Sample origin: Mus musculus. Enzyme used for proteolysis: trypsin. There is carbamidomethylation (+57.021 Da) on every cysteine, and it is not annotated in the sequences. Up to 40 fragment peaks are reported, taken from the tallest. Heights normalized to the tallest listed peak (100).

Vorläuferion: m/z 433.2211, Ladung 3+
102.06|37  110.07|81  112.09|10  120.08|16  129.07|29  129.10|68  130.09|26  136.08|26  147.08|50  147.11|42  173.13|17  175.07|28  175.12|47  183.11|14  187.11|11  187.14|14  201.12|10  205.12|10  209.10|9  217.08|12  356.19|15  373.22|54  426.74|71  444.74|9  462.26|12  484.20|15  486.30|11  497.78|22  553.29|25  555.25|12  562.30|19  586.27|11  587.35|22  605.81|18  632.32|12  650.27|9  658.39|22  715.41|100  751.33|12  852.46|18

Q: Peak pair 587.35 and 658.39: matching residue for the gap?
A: Taking the difference yields 71.04, in agreement with alanine (A), residue mass 71.04.

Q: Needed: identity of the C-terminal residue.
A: That is arginine (R).

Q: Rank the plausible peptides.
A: SSEAAHGATLPTR, 99%

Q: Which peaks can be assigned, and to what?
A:
ion	m/z
y1+	175.12
y3+	373.22
y3++	187.11
y4+	486.30
y5+	587.35
y6+	658.39
y7+	715.41
y8+	852.46
y8++	426.74
y9++	462.26
y10++	497.78
y11++	562.30
y12++	605.81
b2+	175.07
y3-NH3+	356.19
y11-H2O++	553.29
a2+	147.08
int. GA	129.07
int. AH	209.10
int. SE	217.08
Imm-E	102.06
Imm-H	110.07
Imm-R-NH3	112.09

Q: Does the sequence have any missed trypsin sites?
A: No missed cleavages.